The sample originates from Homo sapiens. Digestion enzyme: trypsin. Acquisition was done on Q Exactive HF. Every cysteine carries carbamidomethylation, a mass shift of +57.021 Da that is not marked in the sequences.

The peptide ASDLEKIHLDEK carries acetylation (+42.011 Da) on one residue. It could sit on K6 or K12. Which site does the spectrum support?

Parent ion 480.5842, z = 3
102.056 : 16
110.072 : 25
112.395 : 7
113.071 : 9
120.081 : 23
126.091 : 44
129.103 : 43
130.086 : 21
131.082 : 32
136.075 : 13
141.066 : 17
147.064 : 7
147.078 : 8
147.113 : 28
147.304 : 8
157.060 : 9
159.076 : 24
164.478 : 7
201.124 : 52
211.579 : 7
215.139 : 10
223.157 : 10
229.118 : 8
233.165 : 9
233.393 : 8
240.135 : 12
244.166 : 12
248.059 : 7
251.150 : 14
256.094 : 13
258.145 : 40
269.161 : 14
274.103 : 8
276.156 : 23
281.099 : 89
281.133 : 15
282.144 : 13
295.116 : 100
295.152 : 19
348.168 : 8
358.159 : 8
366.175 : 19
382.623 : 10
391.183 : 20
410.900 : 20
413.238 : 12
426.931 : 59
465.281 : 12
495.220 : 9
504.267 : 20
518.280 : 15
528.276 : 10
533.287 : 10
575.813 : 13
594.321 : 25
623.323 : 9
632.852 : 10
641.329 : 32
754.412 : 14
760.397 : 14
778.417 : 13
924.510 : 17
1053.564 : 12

The residue carrying it is K6: ASDLEK(ac)IHLDEK. Evidence: y1+ at 147.113, y2+ at 276.156 and y3+ at 391.183. Fits K6. Does not fit K12.

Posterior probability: 0.99
Assignments: imm. K(ac)-NH3 at 126.09 | y1-H2O+ at 129.10 | y2-H2O+ at 258.15 | a2+ at 131.08 | y5+ at 641.33 | y1+ at 147.11 | imm. H at 110.07 | b2+ at 159.08 | y2+ at 276.16 | y1-NH3+ at 130.09 | y3+ at 391.18 | y4+ at 504.27 | internal-HLD at 366.18 | b2-H2O+ at 141.07 | y7+ at 924.51 | imm. E at 102.06 | y8-H2O++ at 518.28 | y6+ at 754.41 | b3-H2O+ at 256.09 | y8+ at 1053.56 | internal-LEK(ac) at 413.24 | internal-HLDE at 495.22 | internal-DLE at 358.16 | b3+ at 274.10